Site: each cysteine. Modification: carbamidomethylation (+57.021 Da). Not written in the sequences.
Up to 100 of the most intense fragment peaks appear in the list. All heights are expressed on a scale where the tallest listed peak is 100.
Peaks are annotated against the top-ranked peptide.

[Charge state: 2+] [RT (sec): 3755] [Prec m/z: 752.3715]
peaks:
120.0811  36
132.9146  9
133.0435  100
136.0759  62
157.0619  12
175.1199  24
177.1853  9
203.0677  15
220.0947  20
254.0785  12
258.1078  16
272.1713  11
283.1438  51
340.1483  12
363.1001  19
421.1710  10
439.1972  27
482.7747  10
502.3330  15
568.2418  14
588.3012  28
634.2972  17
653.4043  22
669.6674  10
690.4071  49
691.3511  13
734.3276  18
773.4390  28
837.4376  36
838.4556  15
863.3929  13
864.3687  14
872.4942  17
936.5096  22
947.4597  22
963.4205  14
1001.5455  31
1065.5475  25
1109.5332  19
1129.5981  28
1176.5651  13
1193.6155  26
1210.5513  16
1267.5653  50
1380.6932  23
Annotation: 175.12: y1 +R, 502.33: y4 +TLL, 690.41: y6 +GM, 837.44: y7 +M[Oxidation], 936.51: y8 +V, 1065.55: y9 +E, 1193.62: y10 +Q, 439.20: b3 +FYQ, 568.24: b4 +E, 773.44: y7-CH4SO, 1001.55: y9-CH4SO, 1176.57: y10-NH3, 588.30: y10-H2O++, 283.14: a2, 258.11: QE internal, 421.17: YQE internal, 120.08: imm(F), 136.08: imm(Y)
Putative peptide: FYQEVM[Oxidation]GMTLLR
Certainty: 98%
Runners-up: n/a
Modifications: oxidation on M6
Molecular formula: C67H106N16O19S2
Monoisotopic mass: 1502.7262 Da
Precursor mass error: +1.5 ppm
Explained intensity: 49%
Backbone bonds with an ion: 7 of 11
Protein: Lactoylglutathione lyase (AO090003000140, Q2UM50)
Protein positions: 182-193
Organism: Aspergillus oryzae
Observed mass: 1502.728 Da

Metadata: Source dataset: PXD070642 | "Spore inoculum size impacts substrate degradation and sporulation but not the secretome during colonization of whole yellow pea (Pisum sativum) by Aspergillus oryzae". Species in the dataset: Lathyrus oleraceus and Aspergillus oryzae RIB40. Recorded for this sample: material: aqueous extract of colonized pea; time: 7 days; medium: whole yellow pea (solid-state fermentation). Cleaved with trypsin. Spectra from Orbitrap Exploris 480.